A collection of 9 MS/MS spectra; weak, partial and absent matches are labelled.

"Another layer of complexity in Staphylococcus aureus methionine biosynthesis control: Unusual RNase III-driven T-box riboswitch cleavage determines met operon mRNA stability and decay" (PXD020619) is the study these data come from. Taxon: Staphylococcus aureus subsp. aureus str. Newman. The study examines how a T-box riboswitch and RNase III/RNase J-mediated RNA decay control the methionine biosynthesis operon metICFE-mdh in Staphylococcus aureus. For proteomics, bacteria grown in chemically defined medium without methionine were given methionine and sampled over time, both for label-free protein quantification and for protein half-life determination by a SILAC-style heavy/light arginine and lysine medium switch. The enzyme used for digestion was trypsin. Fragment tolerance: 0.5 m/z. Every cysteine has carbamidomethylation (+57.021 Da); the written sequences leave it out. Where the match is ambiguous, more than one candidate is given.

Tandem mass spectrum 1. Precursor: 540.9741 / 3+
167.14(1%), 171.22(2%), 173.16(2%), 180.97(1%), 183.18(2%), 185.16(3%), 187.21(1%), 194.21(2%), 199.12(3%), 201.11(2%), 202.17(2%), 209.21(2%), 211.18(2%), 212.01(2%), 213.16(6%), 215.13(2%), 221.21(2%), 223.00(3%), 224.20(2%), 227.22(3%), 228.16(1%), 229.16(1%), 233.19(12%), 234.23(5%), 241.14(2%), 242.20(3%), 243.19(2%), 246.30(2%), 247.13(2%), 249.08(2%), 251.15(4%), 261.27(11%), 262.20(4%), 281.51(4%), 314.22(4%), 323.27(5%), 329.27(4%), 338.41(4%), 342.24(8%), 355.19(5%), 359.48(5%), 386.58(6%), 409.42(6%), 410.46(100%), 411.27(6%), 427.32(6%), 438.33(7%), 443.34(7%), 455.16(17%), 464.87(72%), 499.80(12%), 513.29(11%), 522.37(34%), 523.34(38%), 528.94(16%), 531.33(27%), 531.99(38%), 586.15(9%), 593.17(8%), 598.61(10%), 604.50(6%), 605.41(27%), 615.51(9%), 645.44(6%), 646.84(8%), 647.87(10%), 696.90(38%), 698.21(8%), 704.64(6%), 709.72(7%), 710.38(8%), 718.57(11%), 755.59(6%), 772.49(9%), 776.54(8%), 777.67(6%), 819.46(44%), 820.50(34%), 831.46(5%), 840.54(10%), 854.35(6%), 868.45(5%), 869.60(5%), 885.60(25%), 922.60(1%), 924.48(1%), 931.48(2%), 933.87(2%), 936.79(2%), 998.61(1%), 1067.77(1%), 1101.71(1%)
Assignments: 242.20 = y(2), 355.19 = y(3), 605.41 = y(5), 718.57 = y(6), 831.46 = y(7), 598.61 = y(10)^2+, 696.90 = y(12)^2+, 464.87 = y(12)^3+, 211.18 = b(2)-H2O, 772.49 = b(7)-H2O, 885.60 = b(8)-H2O, 499.80 = b(9)-H2O^2+, 201.11 = a(2)
Best candidate: EVPVHVELISYISK(+8.01)
Assignment confidence: confident
Other candidates: nothing close
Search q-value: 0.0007
Protein: Uncharacterized protein (NWMN_0647, A0A0H3K6N5)

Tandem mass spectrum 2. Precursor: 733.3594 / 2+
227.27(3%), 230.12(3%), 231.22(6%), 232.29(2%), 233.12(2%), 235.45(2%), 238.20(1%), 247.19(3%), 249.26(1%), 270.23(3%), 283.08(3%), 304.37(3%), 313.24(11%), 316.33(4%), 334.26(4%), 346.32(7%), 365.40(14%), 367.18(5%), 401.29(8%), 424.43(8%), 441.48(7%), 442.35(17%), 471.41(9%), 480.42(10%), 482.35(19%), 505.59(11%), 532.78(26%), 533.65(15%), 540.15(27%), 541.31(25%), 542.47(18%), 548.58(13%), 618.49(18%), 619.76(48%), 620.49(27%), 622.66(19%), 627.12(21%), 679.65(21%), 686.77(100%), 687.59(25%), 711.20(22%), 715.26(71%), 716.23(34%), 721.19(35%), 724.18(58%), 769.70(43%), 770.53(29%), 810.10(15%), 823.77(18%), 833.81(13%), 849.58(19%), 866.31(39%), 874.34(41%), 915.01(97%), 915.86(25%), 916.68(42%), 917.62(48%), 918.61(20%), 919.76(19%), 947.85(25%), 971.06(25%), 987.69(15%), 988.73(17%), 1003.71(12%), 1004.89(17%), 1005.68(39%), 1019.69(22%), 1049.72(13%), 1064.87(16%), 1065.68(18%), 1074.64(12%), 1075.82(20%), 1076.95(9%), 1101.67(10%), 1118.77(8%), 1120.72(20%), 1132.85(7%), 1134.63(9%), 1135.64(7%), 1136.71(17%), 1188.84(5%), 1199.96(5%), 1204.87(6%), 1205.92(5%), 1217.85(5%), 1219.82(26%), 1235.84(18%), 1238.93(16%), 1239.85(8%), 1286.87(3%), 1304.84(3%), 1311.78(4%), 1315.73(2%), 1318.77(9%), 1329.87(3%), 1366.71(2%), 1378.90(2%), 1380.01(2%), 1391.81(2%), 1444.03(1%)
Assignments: 365.40 = y(3), 480.42 = y(4), 627.12 = y(5), 1120.72 = y(9), 1219.82 = y(10), 247.19 = b(2), 346.32 = b(3), 711.20 = b(6), 1311.78 = b(11), 230.12 = b(2)-NH3, 724.18 = prec-H2O^2+
Best candidate: VM(+15.99)VSDYQFDPLK(+8.01)
Assignment confidence: possible
Other candidates: nothing close

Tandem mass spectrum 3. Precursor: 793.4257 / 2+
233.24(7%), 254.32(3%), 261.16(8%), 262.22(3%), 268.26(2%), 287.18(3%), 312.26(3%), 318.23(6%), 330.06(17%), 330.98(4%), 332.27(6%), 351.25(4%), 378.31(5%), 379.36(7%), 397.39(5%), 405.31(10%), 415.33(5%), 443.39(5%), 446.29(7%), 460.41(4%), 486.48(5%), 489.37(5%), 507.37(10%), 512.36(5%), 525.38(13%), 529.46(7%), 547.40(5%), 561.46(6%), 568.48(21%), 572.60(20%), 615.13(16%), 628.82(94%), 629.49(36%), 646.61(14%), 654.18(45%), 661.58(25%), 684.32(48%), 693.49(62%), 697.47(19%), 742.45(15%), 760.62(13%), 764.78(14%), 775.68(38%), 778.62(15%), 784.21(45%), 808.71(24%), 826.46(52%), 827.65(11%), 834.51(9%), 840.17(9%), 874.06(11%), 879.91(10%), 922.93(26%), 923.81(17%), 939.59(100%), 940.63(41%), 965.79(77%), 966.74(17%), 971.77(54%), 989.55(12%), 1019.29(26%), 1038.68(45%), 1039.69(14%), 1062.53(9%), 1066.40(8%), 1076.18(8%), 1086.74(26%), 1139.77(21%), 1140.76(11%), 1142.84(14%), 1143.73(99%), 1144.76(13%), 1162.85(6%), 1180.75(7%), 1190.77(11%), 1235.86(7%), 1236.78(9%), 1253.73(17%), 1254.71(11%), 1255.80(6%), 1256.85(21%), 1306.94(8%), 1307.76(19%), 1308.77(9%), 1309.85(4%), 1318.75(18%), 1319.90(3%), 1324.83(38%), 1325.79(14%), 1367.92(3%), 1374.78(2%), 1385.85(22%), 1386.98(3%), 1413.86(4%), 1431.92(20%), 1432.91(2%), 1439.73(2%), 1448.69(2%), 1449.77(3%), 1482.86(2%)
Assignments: 268.26 = y(2), 525.38 = y(4), 661.58 = y(5), 808.71 = y(6), 971.77 = y(7), 486.48 = y(7)^2+, 1086.74 = y(8), 1143.73 = y(9), 572.60 = y(9)^2+, 1256.85 = y(10), 628.82 = y(10)^2+, 1385.85 = y(11), 693.49 = y(11)^2+, 443.39 = b(4), 778.62 = b(7), 1190.77 = b(10), 1318.75 = b(11), 1431.92 = b(12), 378.31 = y(3)-H2O, 379.36 = y(3)-NH3, 507.37 = y(4)-H2O, 1367.92 = y(11)-H2O, 312.26 = b(3)-H2O, 1413.86 = b(12)-H2O, 415.33 = a(4), 784.21 = prec-H2O^2+, 1144.76 = y(9) isotope, 1319.90 = b(11) isotope, 1386.98 = y(11) isotope, 1432.91 = b(12) isotope
Best candidate: SLELGDYFK(+8.01)EQLK(+8.01)
Assignment confidence: confident
Other candidates: nothing close
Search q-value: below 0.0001
Protein: Ornithine aminotransferase 2 (rocD2, P60297)

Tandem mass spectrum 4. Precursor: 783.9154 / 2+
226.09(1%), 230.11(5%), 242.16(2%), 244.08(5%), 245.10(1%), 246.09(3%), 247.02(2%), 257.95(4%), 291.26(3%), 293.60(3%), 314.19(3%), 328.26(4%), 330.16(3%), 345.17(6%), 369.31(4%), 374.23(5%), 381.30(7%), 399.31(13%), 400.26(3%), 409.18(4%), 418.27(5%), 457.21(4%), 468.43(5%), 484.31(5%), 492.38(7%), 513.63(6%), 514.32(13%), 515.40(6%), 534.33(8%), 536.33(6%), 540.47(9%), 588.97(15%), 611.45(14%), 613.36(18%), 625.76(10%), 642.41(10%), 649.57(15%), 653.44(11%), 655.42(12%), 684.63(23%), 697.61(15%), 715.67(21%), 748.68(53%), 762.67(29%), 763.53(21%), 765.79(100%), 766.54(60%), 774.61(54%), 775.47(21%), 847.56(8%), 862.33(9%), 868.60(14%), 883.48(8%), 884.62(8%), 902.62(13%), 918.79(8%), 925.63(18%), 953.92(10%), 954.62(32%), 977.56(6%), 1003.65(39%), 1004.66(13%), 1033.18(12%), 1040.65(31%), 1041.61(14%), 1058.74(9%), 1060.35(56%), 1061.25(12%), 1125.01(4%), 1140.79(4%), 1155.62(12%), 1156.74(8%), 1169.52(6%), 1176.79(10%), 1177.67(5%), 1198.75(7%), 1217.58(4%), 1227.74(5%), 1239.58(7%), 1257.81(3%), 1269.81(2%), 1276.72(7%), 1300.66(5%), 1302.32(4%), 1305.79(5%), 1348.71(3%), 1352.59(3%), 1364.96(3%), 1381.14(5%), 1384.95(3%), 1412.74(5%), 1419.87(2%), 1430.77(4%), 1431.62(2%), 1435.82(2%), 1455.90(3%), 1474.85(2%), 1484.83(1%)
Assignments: 399.31 = y(3), 514.32 = y(4), 613.36 = y(5), 684.63 = y(6), 925.63 = y(8), 1040.65 = y(9), 1176.79 = y(10), 588.97 = y(10)^2+, 1305.79 = y(11), 653.44 = y(11)^2+, 1419.87 = y(12), 642.41 = b(5), 883.48 = b(7), 954.62 = b(8), 1269.81 = b(11), 381.30 = y(3)-H2O, 244.08 = b(2)-H2O, 374.23 = b(3)-NH3, 774.61 = prec-H2O^2+, 400.26 = y(3) isotope, 1041.61 = y(9) isotope, 1177.67 = y(10) isotope
Best candidate: FNEK(+8.01)DQLAVDTLR(+10.01)
Assignment confidence: confident
Other candidates: nothing close
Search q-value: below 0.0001
Protein: Transketolase (tkt, P66962)

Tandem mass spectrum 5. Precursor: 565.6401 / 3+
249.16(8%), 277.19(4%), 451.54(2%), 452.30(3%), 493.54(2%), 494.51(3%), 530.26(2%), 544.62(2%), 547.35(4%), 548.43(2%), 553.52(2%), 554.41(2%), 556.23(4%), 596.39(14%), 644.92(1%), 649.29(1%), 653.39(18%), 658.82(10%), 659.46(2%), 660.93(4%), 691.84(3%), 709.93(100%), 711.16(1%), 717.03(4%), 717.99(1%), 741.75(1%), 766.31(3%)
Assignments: 596.39 = y(10)^2+, 653.39 = y(11)^2+, 709.93 = y(12)^2+, 766.31 = y(13)^2+, 277.19 = b(2), 249.16 = a(2)
Best candidate: YIINPTVEEK(+8.01)EVSR(+10.01)
Assignment confidence: probable
Other candidates: nothing close
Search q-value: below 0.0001
Protein: Polyribonucleotide nucleotidyltransferase (pnp, A6QGH3)

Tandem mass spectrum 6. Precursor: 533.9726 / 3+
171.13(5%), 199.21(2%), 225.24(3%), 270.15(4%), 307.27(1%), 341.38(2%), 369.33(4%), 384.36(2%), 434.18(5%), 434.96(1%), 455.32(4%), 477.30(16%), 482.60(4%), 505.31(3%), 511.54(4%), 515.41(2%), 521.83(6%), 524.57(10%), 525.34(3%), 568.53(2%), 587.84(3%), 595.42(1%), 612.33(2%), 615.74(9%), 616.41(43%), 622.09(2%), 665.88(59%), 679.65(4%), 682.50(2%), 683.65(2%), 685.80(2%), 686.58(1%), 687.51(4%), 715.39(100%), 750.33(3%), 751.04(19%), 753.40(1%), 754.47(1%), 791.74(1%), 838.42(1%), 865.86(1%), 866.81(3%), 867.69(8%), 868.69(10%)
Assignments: 477.30 = y(4), 587.84 = y(11)^2+, 616.41 = y(12)^2+, 665.88 = y(13)^2+, 715.39 = y(14)^2+, 751.04 = y(15)^2+, 171.13 = b(2), 270.15 = b(3), 369.33 = b(4)
Best candidate: VAVVGQSGNLTPADK(+8.01)K(+8.01)
Assignment confidence: probable
Other candidates: nothing close
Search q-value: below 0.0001
Protein: Pyrimidine-nucleoside phosphorylase (pdp, Q99SC3)

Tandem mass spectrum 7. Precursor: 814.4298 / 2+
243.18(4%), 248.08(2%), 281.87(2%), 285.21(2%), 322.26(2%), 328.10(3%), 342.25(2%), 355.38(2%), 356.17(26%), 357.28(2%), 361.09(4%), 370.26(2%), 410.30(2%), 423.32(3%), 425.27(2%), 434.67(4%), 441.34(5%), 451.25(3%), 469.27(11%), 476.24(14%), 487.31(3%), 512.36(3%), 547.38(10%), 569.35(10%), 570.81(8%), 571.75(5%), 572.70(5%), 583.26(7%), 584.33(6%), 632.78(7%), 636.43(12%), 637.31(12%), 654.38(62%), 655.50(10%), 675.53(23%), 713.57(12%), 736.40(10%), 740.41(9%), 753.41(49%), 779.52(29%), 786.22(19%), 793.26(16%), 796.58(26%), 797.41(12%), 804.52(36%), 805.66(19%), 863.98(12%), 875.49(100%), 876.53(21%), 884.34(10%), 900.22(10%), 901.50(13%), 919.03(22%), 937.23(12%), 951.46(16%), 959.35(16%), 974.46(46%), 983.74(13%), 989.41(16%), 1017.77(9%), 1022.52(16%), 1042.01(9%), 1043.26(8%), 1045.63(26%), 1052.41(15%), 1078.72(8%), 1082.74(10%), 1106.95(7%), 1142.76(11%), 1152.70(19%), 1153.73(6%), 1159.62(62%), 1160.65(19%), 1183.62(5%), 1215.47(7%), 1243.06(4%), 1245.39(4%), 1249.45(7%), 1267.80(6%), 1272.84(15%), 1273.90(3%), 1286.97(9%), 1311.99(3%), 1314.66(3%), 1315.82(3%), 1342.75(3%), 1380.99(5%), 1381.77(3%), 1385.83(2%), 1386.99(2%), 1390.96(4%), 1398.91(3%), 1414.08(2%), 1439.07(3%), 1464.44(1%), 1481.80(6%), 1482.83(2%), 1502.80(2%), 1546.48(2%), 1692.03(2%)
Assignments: 361.09 = y(3), 476.24 = y(4), 547.38 = y(5), 675.53 = y(6), 804.52 = y(7), 875.49 = y(8), 974.46 = y(9), 1045.63 = y(10), 1159.62 = y(11), 1272.84 = y(12), 1385.83 = y(13), 243.18 = b(2), 356.17 = b(3), 469.27 = b(4), 583.26 = b(5), 654.38 = b(6), 753.41 = b(7), 1152.70 = b(11), 1267.80 = b(12), 1380.99 = b(13), 1481.80 = b(14), 451.25 = b(4)-H2O, 636.43 = b(6)-H2O, 637.31 = b(6)-NH3, 736.40 = b(7)-NH3, 328.10 = a(3), 441.34 = a(4), 357.28 = b(3) isotope, 655.50 = b(6) isotope, 876.53 = y(8) isotope, 1153.73 = b(11) isotope, 1160.65 = y(11) isotope, 1273.90 = y(12) isotope, 1386.99 = y(13) isotope
Best candidate: (+26.02)-TDLINAVAEQADLTK
Assignment confidence: probable
Other candidates: nothing close
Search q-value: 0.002
Protein: DNA-binding protein HU (hup, Q99U17)

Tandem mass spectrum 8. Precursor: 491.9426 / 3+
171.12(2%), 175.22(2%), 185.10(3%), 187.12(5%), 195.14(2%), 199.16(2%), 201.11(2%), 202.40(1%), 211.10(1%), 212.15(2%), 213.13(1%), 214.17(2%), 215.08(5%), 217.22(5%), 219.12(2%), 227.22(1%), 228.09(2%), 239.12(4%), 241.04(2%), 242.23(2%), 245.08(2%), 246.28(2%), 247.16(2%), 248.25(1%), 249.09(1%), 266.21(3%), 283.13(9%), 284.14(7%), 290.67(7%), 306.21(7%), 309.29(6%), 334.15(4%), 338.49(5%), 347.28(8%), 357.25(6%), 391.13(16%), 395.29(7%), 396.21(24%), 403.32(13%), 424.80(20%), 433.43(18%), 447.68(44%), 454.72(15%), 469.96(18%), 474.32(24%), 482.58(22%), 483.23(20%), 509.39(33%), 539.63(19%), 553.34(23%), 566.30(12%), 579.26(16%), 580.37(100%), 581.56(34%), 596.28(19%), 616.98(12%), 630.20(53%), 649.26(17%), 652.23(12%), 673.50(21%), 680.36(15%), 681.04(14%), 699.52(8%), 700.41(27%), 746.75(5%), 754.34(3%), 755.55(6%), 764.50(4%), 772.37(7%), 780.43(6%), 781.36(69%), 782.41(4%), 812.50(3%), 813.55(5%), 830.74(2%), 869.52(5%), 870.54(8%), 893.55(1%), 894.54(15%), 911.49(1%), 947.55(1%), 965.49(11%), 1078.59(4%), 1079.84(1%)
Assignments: 283.13 = y(2), 396.21 = y(3), 509.39 = y(4), 580.37 = y(5), 290.67 = y(5)^2+, 347.28 = y(6)^2+, 630.20 = y(11)^2+, 680.36 = y(12)^2+, 215.08 = b(2), 652.23 = b(6), 781.36 = b(7), 391.13 = b(7)^2+, 894.54 = b(8), 447.68 = b(8)^2+, 965.49 = b(9), 483.23 = b(9)^2+, 1078.59 = b(10), 539.63 = b(10)^2+, 596.28 = b(11)^2+, 266.21 = y(2)-NH3, 553.34 = y(10)-H2O^2+, 334.15 = b(3)-NH3, 474.32 = b(9)-H2O^2+, 187.12 = a(2), 581.56 = y(5) isotope, 782.41 = b(7) isotope
Best candidate: DVK(+8.01)DADEIALIQK(+8.01)
Assignment confidence: confident
Other candidates: nothing close
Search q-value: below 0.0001
Protein: Proline dipeptidase (NWMN_1434, A0A0H3KCW8)

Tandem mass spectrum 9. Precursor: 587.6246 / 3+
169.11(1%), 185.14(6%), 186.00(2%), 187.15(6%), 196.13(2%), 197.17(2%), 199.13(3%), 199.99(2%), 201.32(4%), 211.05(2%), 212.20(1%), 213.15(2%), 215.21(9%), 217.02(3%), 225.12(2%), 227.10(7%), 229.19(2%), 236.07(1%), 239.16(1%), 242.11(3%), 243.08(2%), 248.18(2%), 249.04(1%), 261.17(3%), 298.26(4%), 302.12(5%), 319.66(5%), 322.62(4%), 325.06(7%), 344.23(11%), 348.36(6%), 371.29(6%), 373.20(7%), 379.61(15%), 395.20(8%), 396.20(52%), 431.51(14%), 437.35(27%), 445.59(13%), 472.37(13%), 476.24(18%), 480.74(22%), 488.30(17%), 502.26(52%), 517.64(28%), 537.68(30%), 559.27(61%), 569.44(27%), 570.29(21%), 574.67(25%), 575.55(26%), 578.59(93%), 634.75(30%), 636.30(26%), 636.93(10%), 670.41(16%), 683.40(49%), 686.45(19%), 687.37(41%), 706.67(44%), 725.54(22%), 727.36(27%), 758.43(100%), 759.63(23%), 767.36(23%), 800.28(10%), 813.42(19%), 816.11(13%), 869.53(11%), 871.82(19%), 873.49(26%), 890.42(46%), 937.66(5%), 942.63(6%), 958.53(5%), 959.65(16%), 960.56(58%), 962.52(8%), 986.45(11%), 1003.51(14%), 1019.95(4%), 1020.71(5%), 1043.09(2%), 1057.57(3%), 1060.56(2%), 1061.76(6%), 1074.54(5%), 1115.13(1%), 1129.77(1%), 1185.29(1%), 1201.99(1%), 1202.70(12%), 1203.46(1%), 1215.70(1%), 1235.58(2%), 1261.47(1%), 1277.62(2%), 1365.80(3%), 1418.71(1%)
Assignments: 185.14 = y(1), 396.20 = y(3), 559.27 = y(4), 687.37 = y(5), 344.23 = y(5)^2+, 758.43 = y(6), 517.64 = y(8)^2+, 574.67 = y(9)^2+, 215.21 = b(4)^2+, 727.36 = b(7), 890.42 = b(8), 445.59 = b(8)^2+, 1003.51 = b(9), 502.26 = b(9)^2+, 1074.54 = b(10), 537.68 = b(10)^2+, 1202.70 = b(11), 1365.80 = b(12), 683.40 = b(12)^2+, 670.41 = y(5)-NH3, 986.45 = b(9)-NH3, 1057.57 = b(10)-NH3, 759.63 = y(6) isotope
Best candidate: ANDQLANYIAQYPNR(+10.01)
Assignment confidence: confident
Other candidates: nothing close
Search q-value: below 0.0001
Protein: Amidohydrolase family protein (NWMN_2479, A0A0H3KJ04)